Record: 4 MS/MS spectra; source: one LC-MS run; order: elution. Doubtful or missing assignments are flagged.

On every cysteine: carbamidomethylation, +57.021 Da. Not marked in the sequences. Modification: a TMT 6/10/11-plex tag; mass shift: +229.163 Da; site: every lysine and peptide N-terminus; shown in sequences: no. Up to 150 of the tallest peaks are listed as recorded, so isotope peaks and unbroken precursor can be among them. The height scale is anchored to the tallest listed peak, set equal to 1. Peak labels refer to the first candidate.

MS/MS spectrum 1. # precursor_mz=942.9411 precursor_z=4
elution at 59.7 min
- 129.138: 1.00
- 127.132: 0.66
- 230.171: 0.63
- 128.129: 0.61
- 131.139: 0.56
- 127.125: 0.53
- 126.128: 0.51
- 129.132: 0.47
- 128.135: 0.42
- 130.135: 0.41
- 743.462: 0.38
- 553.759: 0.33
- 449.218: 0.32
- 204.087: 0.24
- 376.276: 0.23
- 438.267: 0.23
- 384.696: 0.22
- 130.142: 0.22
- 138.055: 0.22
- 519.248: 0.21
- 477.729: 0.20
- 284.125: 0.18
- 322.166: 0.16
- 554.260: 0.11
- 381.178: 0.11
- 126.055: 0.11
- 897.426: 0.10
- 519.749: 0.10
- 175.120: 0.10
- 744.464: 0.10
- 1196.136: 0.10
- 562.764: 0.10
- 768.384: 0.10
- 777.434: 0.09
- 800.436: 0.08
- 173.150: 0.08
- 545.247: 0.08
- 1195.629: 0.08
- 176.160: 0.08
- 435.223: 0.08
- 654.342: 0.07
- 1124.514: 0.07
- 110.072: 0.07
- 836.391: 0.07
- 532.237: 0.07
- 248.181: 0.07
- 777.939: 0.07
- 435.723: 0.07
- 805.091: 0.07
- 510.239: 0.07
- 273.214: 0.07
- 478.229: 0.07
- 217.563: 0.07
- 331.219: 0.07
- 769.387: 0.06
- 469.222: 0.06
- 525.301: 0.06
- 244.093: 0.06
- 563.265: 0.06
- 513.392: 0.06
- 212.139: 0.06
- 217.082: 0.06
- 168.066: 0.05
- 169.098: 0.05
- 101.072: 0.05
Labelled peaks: 129.14 (tag reporter); 127.13 (tag reporter); 230.17 (cleaved tag); 128.13 (tag reporter); 131.14 (tag reporter); 127.13 (tag reporter); 126.13 (tag reporter); 129.13 (tag reporter); 128.14 (tag reporter); 130.14 (tag reporter); 449.22 (b6++); 376.28 (y1+); 438.27 (b2+); 384.70 (b5++); 130.14 (tag reporter); 519.25 (b8-H3PO4++); 477.73 (b7++); 284.13 (int PAD); 381.18 (int PPAD); 897.43 (b6+); 519.75 (b8-H3PO4++ isotope); 562.76 (b9-H3PO4++); 768.38 (b5+); 800.44 (y5+); 654.34 (b4+); 1124.51 (b9-H3PO4+); 110.07 (imm. H); 273.21 (a1+); 478.23 (b7++ isotope); 769.39 (b5+ isotope); 525.30 (b3+); 563.27 (b9-H3PO4++ isotope)
Best hit: AHSENEGT[Phospho]SLPPADSCTSPTKM[Oxidation]DSSYSK as its M+1 isotope
Confidence: favoured
Other candidates: AHSENEGTS[Phospho]LPPADSCTSPTKM[Oxidation]DSSYSK as its M+1 isotope, outside chance
Too few site-determining ions to place the modification firmly.
Protein: Neuron navigator 3 (Nav3, Q80TN7)
Protein positions: 638-665

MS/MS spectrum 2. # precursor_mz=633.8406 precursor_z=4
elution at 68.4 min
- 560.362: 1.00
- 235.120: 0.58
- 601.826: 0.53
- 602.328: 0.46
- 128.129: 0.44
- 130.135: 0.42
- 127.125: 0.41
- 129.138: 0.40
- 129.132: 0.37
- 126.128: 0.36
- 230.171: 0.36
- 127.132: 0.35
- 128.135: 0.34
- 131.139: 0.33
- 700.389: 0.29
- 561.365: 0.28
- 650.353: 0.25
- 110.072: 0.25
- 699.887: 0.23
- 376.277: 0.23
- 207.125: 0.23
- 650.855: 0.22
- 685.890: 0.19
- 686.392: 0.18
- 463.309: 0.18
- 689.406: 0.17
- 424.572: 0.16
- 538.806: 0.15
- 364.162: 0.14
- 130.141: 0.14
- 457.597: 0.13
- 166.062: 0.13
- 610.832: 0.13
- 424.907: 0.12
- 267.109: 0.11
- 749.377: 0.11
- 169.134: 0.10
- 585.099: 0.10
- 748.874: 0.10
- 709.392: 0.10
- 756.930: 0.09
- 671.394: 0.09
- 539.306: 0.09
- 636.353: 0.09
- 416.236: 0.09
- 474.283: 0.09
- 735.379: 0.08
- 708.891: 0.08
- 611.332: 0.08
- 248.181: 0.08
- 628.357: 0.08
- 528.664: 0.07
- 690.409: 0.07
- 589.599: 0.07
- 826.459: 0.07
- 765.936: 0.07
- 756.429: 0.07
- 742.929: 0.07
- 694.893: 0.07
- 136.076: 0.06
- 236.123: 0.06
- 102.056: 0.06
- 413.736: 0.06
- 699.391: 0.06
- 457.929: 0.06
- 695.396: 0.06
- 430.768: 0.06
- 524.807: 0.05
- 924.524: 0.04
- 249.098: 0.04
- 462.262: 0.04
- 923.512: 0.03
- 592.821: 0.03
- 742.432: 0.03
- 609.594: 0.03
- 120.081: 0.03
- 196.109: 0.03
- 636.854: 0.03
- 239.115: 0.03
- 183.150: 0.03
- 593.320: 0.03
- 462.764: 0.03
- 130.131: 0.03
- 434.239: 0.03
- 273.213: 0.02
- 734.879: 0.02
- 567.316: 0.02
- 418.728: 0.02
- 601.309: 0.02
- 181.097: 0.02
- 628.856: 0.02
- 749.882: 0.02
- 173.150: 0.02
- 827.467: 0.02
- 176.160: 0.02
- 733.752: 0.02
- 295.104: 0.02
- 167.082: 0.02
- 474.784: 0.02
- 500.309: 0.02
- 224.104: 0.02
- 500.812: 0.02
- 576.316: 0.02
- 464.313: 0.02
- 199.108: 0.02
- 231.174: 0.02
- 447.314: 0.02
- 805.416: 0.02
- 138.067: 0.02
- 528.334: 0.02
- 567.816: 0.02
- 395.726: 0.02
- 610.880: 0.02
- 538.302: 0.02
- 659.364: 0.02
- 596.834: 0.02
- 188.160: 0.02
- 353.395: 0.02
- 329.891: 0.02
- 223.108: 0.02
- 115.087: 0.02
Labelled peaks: 560.36 (y3+); 235.12 (int PH); 601.83 (b8-H3PO4++); 602.33 (b8-H3PO4++ isotope); 128.13 (tag reporter); 130.14 (tag reporter); 127.13 (tag reporter); 129.14 (tag reporter); 129.13 (tag reporter); 126.13 (tag reporter); 230.17 (cleaved tag); 127.13 (tag reporter); 128.14 (tag reporter); 131.14 (tag reporter); 700.39 (b10-H3PO4++ isotope); 561.37 (y3+ isotope); 650.35 (b9-H3PO4++); 110.07 (imm. H); 699.89 (b10-H3PO4++); 376.28 (y1+); 207.13 (int PH-CO); 650.86 (b9-H3PO4++ isotope); 463.31 (y2+); 689.41 (y4+); 538.81 (b6++); 364.16 (int PHE); 130.14 (tag reporter); 267.11 (int HE); 749.38 (b10++ isotope); 748.87 (b10++); 756.93 (b11-H3PO4++ isotope); 671.39 (y4-H2O+); 539.31 (b6++ isotope); 416.24 (b2+); 474.28 (b5++); 690.41 (y4+ isotope); 826.46 (y5+); 756.43 (b11-H3PO4++); 236.12 (int PH isotope); 102.06 (imm. E); 413.74 (y5++); 430.77 (b4++); 249.10 (int HE-H2O); 462.26 (y6++); 923.51 (y6+); 239.12 (int HE-CO); 462.76 (y6++ isotope); 130.13 (tag reporter); 273.21 (a1+); 567.32 (b7++); 749.88 (b10++ 2nd isotope); 827.47 (y5+ isotope); 474.78 (b5++ isotope); 464.31 (y2+ isotope); 231.17 (cleaved tag isotope); 805.42 (b11++); 567.82 (b7++ isotope)
Best hit: AN[Deamidated]SKSEGS[Phospho]PVLPHEPSK
Confidence: probable
Elemental formula: C99[13C]12H182N24[15N]3O37P
Monoisotopic mass: 2531.3241 Da
Precursor error: +3.6 ppm
Protein: Traf2 and NCK-interacting protein kinase (Tnik, P83510)
Protein positions: 733-749

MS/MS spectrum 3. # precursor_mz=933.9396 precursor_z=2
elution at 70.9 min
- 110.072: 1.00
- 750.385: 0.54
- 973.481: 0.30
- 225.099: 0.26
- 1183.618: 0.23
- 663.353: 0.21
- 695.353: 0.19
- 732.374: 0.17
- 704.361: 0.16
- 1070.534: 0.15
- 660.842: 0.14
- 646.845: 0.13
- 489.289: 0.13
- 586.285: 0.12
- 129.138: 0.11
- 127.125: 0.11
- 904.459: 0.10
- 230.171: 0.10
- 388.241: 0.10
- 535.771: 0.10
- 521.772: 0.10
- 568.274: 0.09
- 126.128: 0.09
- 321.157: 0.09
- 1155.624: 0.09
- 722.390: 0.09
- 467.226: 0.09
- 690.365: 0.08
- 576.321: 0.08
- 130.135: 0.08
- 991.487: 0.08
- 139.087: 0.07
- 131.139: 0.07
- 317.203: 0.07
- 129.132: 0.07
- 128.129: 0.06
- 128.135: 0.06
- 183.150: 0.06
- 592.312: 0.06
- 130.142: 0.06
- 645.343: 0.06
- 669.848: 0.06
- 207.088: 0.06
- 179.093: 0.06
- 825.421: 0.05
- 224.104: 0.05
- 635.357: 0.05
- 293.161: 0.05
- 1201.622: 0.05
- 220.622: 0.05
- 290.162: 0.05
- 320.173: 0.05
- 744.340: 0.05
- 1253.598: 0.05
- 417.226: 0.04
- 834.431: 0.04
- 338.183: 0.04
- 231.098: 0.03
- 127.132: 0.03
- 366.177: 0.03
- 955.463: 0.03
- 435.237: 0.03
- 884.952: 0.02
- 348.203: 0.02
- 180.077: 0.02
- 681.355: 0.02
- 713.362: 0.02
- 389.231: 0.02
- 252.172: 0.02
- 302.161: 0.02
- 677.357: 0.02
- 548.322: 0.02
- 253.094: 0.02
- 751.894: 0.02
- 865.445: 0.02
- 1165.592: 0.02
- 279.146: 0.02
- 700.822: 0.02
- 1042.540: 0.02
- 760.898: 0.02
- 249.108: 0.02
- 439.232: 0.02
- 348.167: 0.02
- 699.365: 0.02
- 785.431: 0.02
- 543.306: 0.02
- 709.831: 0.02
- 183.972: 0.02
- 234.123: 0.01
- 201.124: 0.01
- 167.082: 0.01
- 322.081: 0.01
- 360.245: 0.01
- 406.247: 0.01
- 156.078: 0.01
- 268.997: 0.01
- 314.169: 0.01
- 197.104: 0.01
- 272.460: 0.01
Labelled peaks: 110.07 (imm. H); 750.39 (b6+); 973.48 (b9-H3PO4+); 225.10 (int HS); 1183.62 (b11-H3PO4+); 663.35 (b5+); 732.37 (b6-H2O+); 704.36 (b13-H3PO4++); 1070.53 (b10-H3PO4+); 660.84 (b12-H3PO4++); 489.29 (b3+); 586.29 (y5+); 129.14 (tag reporter); 127.13 (tag reporter); 904.46 (b8+); 230.17 (cleaved tag); 388.24 (b2+); 568.27 (y5-H2O+); 126.13 (tag reporter); 722.39 (a6+); 467.23 (int HSLE); 576.32 (b4+); 130.14 (tag reporter); 131.14 (tag reporter); 317.20 (b1+); 129.13 (tag reporter); 128.13 (tag reporter); 128.14 (tag reporter); 130.14 (tag reporter); 645.34 (b5-H2O+); 207.09 (int HS-H2O); 825.42 (b15-H3PO4++); 635.36 (a5+); 320.17 (int IHS-H2O); 744.34 (b13-H2O++); 338.18 (int IHS); 231.10 (y2-H2O+); 127.13 (tag reporter); 435.24 (int PIHS); 884.95 (precursor-H3PO4++); 348.20 (int PIH); 681.36 (y6-H2O+); 548.32 (a4+); 865.45 (y8-H3PO4+); 700.82 (b12-H2O++); 760.90 (b14-H3PO4++); 249.11 (y2+); 699.37 (y6+); 709.83 (b12++); 201.12 (int SL); 322.08 (int PGS[Phospho]); 360.25 (a2+); 197.10 (int HS-CO)
Best hit: SATSSSPGS[Phospho]PIHSLET
Confidence: secure
Elemental formula: C72[13C]4H125N19[15N]O32P
Monoisotopic mass: 1865.8611 Da
Precursor error: +1.9 ppm

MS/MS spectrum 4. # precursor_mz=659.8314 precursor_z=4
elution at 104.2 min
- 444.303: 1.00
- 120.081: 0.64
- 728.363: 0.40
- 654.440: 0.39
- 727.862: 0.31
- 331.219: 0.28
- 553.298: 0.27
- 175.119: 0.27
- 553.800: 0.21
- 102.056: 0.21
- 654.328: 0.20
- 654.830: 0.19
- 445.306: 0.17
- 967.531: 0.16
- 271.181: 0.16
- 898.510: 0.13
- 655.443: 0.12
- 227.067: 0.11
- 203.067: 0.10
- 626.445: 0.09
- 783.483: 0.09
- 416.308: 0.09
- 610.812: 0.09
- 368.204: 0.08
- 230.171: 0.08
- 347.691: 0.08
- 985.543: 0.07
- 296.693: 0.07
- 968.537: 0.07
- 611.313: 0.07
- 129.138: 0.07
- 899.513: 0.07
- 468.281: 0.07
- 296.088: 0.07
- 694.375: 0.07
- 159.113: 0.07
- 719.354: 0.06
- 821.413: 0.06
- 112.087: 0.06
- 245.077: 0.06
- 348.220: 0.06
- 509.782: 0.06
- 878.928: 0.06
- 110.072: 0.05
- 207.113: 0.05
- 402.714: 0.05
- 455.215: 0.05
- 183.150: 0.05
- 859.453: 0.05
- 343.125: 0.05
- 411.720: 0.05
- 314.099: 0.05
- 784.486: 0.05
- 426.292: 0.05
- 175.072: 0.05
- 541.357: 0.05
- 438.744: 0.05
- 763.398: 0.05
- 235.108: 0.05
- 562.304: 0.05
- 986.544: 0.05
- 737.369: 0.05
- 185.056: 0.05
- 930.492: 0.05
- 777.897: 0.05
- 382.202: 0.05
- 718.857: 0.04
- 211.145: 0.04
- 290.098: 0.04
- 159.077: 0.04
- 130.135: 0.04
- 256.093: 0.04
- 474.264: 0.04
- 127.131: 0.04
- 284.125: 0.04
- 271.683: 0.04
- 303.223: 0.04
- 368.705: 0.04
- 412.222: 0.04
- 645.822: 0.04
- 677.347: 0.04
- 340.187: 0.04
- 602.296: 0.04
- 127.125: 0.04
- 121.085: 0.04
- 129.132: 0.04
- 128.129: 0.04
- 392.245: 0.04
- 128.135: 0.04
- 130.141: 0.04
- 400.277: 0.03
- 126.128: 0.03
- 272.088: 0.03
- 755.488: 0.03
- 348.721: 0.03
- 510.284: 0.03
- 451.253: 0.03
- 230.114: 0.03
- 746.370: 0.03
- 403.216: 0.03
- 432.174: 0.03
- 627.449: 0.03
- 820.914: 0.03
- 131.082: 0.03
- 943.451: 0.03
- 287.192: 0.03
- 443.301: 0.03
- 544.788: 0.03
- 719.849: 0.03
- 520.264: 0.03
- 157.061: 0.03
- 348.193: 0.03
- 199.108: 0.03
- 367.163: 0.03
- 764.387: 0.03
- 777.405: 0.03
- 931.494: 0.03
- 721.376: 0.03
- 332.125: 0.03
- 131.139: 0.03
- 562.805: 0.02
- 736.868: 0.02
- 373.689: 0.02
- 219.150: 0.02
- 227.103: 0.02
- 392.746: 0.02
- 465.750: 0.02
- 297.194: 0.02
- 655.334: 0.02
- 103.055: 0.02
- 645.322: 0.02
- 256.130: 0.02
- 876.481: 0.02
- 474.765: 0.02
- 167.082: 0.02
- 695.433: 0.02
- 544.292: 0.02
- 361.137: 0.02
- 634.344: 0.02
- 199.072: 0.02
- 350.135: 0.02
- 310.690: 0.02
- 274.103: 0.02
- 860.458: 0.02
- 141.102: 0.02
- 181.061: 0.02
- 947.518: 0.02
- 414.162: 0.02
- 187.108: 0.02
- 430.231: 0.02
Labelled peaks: 444.30 (b2+); 120.08 (imm. F); 728.36 (y13-H3PO4++ isotope); 654.44 (b4+); 727.86 (y13-H3PO4++); 331.22 (b1+); 553.30 (y10-H3PO4++); 175.12 (y1+); 553.80 (y10-H3PO4++ isotope); 102.06 (imm. E); 654.33 (y12-H3PO4++); 654.83 (y12-H3PO4++ isotope); 445.31 (b2+ isotope); 967.53 (b7-H2O+); 898.51 (b6+); 655.44 (b4+ isotope); 227.07 (int ED-H2O); 203.07 (int DS); 626.45 (a4+); 783.48 (b5+); 416.31 (a2+); 610.81 (y11-H3PO4++); 230.17 (cleaved tag); 347.69 (y5++); 985.54 (b7+); 968.54 (b7-H2O+ isotope); 611.31 (y11-H3PO4++ isotope); 129.14 (tag reporter); 899.51 (b6+ isotope); 468.28 (y3+); 694.38 (y5+); 159.11 (int SV-CO); 112.09 (imm. R-NH3); 245.08 (int ED); 509.78 (y9-H3PO4++); 110.07 (imm. H); 207.11 (int FS-CO); 455.22 (int PLED); 183.15 (int LP-CO); 784.49 (b5+ isotope); 426.29 (b2-H2O+); 175.07 (int DS-CO); 541.36 (b3+); 438.74 (y7-H3PO4++); 763.40 (y6-H3PO4+); 235.11 (int FS); 986.54 (b7+ isotope); 185.06 (int DS-H2O); 382.20 (y6-H3PO4++); 211.15 (int LP); 290.10 (int SDS); 159.08 (int SA); 130.14 (tag reporter); 256.09 (int DSA-H2O); 474.26 (y8-H3PO4++); 127.13 (tag reporter); 303.22 (a1+); 677.35 (y5-NH3+); 340.19 (int PLE); 127.13 (tag reporter); 121.09 (imm. F isotope); 129.13 (tag reporter); 128.13 (tag reporter); 128.14 (tag reporter); 130.14 (tag reporter); 126.13 (tag reporter); 272.09 (int SDS-H2O); 755.49 (a5+); 510.28 (y9-H3PO4++ isotope); 451.25 (y3-NH3+); 230.11 (int SAA); 627.45 (a4+ isotope); 820.91 (y15-H3PO4++); 131.08 (int SA-CO); 520.26 (int PEHR); 348.19 (y5++ isotope); 199.11 (int PE-CO); 332.13 (int FSD-H2O); 131.14 (tag reporter); 227.10 (int PE); 655.33 (y12-H3PO4++ 2nd isotope); 876.48 (y7-H3PO4+); 474.77 (y8-H3PO4++ isotope); 361.14 (int SDSA); 350.14 (int FSD); 274.10 (int DSA); 947.52 (y8-H3PO4+); 187.11 (int SV)
Best hit: TLPLEDSVFSDSAAIS[Phospho]PEHRR
Confidence: secure
Elemental formula: C108[13C]4H180N30[15N]O40P
Monoisotopic mass: 2635.2846 Da
Precursor error: +4.5 ppm
Protein: Connector enhancer of kinase suppressor of ras 2 (Cnksr2, Q80YA9)
Protein positions: 786-806

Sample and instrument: The sample was obtained from Mus musculus. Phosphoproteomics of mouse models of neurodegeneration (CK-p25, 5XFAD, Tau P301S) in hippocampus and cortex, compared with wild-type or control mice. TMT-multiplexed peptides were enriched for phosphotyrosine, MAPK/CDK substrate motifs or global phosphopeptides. Experimental condition: method: TMT labelled, phosphopeptide enrichment, LC-MS/MS. Protease used: trypsin. Ions fragmented via HCD.